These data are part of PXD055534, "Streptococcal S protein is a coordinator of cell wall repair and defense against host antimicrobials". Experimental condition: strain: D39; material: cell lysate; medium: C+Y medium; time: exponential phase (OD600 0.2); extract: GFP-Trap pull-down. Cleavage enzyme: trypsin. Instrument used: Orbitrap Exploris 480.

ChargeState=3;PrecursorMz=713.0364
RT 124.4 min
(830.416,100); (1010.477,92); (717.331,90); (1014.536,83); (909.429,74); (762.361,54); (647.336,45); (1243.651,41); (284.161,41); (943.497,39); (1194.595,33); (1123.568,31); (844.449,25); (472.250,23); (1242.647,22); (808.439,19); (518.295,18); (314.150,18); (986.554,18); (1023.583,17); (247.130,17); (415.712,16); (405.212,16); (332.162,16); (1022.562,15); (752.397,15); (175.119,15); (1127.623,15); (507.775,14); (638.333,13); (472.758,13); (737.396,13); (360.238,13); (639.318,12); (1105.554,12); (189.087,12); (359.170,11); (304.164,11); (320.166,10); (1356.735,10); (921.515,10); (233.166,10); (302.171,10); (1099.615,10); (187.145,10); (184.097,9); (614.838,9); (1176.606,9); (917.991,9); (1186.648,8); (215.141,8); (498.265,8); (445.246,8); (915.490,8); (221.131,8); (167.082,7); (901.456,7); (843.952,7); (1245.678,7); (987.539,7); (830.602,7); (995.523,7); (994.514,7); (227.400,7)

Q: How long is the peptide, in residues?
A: The peptide is 18 residues long.

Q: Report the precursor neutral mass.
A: 2136.087 Da, calculated as (m/z − 1.00728) × 3.

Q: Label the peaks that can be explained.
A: 175.119 [y1], 187.145 [int LT-CO], 215.141 [int LT], 304.164 [y2], 320.166 [b2], 359.170 [b6²⁺], 405.212 [y3], 415.712 [b7²⁺], 472.250 [b8²⁺], 507.775 [b9²⁺], 518.295 [y4], 614.838 [b11²⁺], 647.336 [y5], 717.331 [b6], 762.361 [y6], 830.416 [b7], 909.429 [y7], 943.497 [b8], 1010.477 [y8], 1014.536 [b9], 1105.554 [y9-H2O], 1123.568 [y9], 1127.623 [b10], 1176.606 [y10-H2O], 1194.595 [y10]

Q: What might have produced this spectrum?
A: YRPNADILALTFDELTER 99%

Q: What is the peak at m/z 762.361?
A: For m/z 762.361, the assignment is y6: the last 6 residues (DELTER), charge 1+.